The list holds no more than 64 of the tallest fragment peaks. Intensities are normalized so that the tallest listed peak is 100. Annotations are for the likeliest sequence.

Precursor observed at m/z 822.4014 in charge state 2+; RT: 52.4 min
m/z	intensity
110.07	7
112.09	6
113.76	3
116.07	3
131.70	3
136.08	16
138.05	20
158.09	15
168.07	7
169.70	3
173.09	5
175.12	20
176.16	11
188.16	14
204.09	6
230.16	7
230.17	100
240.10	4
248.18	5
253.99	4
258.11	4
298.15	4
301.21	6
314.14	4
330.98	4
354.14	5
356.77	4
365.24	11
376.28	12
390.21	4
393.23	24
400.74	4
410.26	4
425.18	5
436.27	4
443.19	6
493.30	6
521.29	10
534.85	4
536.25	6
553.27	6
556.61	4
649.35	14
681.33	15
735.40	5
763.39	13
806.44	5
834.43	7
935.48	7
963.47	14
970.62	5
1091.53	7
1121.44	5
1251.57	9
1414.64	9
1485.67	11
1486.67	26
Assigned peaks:
| m/z | ion |
|---|---|
| 175.12 | y1 +R |
| 390.21 | y4 +GGT |
| 553.27 | y5 +Y |
| 681.33 | y6 +Q |
| 1251.57 | y11 |
| 393.23 | b1 +[TMT6plex]-Y |
| 521.29 | b2 +Q |
| 649.35 | b3 +Q |
| 763.39 | b4 +N |
| 834.43 | b5 +A |
| 963.47 | b6 +E |
| 1091.53 | b7 +Q |
| 158.09 | y1-NH3 |
| 536.25 | y5-NH3 |
| 365.24 | a1 |
| 493.30 | a2 |
| 735.40 | a4 |
| 806.44 | a5 |
| 935.48 | a6 |
| 314.14 | internal QNA |
| 443.19 | internal QNAE |
| 112.09 | immonium R-NH3 |
| 136.08 | immonium Y |
| 230.17 | cleaved tag |
Best hit: [TMT6plex]-YQQNAEQYGGTR - 99%
Modified residues: a TMT 6/10/11-plex tag on the N-terminus; Elemental formula: C67[13C]4H107N20[15N]O24; Calculated mass: 1642.7902 Da; Error: -1.2 ppm; Neutral mass: 1642.788 Da; Order not shown by the fragments: G9-T11

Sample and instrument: The specimen is from Homo sapiens. Sample details: strain: KKU-100; material: biliary tract cancer cells; extract: whole proteome. The peptides result from digestion with trypsin. Spectrometer: Q Exactive.